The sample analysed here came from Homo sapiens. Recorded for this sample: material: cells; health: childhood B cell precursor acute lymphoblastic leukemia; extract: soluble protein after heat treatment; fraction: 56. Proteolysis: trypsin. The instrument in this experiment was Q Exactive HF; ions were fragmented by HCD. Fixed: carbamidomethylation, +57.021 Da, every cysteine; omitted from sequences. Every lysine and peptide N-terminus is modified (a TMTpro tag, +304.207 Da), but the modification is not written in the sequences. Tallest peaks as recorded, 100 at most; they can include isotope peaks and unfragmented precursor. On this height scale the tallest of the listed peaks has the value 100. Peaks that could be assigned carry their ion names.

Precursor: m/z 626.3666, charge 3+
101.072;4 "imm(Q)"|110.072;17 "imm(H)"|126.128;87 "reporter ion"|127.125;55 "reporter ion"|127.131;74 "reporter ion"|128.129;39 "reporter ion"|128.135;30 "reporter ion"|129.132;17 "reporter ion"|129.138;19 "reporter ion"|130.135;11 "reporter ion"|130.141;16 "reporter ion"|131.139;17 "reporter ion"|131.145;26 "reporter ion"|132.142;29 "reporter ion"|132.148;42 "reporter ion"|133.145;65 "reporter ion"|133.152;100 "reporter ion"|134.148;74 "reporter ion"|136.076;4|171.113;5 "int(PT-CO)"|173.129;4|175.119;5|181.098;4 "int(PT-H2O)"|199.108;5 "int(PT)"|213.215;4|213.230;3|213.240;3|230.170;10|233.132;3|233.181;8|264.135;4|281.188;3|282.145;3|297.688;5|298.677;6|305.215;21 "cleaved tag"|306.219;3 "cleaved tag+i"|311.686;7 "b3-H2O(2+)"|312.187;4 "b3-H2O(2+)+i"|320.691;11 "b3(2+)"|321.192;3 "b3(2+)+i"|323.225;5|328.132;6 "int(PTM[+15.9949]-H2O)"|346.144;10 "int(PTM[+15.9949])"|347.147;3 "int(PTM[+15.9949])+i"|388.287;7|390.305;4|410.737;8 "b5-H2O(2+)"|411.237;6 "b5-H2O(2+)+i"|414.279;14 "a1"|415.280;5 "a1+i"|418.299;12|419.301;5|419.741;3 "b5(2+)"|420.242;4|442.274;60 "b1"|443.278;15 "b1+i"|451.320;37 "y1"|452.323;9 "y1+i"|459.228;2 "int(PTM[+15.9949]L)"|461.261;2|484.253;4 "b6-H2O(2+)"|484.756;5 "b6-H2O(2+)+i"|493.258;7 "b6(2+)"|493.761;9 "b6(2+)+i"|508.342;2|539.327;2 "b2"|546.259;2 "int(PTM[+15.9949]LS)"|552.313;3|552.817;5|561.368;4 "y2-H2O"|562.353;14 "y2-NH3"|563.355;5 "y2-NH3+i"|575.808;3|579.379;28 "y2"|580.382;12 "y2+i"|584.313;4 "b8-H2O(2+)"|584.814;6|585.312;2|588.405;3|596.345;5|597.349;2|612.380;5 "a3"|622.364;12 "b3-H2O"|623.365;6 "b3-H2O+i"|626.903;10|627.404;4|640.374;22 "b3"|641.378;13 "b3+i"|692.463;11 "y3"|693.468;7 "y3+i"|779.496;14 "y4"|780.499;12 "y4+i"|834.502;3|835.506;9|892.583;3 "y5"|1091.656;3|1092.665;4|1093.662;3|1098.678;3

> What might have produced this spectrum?
HPTPTM[+15.9949]LSIQK (prob. 99%)

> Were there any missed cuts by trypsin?
No site was missed.

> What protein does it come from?
Transcription elongation regulator 1 (TCERG1, O14776), residues 589 to 599.

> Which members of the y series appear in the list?
y1, y2, y3, y4 and y5.

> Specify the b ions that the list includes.
b1, b2, b3, b5 and b6.